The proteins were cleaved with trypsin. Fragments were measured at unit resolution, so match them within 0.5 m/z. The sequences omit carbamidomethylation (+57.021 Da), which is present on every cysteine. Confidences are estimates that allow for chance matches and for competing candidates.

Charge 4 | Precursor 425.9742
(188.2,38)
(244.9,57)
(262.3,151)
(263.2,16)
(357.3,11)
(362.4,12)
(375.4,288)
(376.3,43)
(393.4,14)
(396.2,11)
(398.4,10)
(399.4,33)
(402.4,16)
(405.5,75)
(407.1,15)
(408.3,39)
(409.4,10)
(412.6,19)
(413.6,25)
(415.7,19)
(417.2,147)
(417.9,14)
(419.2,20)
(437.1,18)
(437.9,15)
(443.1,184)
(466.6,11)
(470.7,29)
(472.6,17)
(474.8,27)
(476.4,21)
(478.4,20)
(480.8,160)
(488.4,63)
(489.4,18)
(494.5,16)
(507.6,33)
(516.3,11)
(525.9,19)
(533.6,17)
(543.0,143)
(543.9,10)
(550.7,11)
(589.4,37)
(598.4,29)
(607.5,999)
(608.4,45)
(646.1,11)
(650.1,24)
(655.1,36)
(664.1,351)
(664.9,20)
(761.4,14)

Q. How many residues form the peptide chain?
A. A total of 14 residues.

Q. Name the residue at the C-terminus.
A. R, that is, arginine.

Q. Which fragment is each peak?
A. 262.3 y2 +SR; 375.4 y3 +L; 188.2 y3 2+; 488.4 y4 +L; 244.9 y4 2+; 417.2 y7 2+ +SEE; 543.0 b9 2+; 607.5 b10 2+ +E; 664.1 b11 2+ +L; 443.1 b11 3+; 480.8 b12 3+ +L; 408.3 y7-H2O 2+; 598.4 b10-H2O 2+; 655.1 b11-H2O 2+; 376.3 y3 M+1; 489.4 y4 M+1

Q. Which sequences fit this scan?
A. LHFLHGYSEELLSR, 99%

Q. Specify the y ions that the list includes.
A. y2, y3, y4 and y7.

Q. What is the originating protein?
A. Uncharacterized protein (A0A8W8IAR9), residues 136 to 149.

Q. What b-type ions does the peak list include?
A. b9, b10, b11 and b12.